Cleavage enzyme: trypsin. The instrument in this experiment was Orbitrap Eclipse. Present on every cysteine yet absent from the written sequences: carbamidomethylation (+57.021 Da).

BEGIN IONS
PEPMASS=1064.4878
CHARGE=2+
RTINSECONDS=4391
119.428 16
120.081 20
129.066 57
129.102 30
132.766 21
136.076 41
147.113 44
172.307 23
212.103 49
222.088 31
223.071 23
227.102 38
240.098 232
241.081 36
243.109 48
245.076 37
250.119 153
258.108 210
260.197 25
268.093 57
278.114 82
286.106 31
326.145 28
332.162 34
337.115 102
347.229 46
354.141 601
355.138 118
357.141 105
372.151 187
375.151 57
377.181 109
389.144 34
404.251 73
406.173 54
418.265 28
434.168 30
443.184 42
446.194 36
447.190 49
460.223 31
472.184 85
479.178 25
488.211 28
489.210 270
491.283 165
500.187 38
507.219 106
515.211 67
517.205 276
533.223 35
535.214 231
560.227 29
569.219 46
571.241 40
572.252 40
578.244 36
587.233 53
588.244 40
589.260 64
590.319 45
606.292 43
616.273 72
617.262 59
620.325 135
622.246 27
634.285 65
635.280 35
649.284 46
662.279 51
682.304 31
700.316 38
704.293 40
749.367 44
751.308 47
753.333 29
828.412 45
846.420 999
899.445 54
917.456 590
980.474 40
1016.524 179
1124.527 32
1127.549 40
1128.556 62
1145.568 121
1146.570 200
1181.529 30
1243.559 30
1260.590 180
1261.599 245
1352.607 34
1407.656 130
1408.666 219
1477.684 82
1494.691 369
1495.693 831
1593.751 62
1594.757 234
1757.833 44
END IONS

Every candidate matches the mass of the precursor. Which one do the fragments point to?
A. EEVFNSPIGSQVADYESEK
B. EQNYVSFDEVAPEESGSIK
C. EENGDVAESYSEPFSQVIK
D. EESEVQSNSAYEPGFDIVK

B
Ion matches (b and y): 1 for A, 19 for B, 2 for C and 1 for D.

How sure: near certain, 99%
Peak labels:
- imm. F, 120.081
- y1-18, 129.102
- imm. Y, 136.076
- y1, 147.113
- int PE, 227.102
- b2-18, 240.098
- b2-17, 241.081
- int QN, 243.109
- int DE, 245.076
- int NY-28, 250.119
- b2, 258.108
- y2, 260.197
- int NY, 278.114
- y3, 347.229
- b3-18, 354.141
- b3, 372.151
- int NYV, 377.181
- y4, 404.251
- int QNY, 406.173
- int SFDE, 479.178
- y5, 491.283
- a4, 507.219
- b4-18, 517.205
- b4, 535.214
- int PEESGS, 587.233
- a5, 606.292
- b5-18, 616.273
- b5-17, 617.262
- y6, 620.325
- b5, 634.285
- b6-17, 704.293
- y7, 749.367
- y8-18, 828.412
- y8, 846.420
- y9-18, 899.445
- y9, 917.456
- y10, 1016.524
- y11-18, 1127.549
- y11, 1145.568
- y12-17, 1243.559
- y12, 1260.590
- y12+i, 1261.599
- y13, 1407.656
- y13+i, 1408.666
- y14, 1494.691
- y15, 1593.751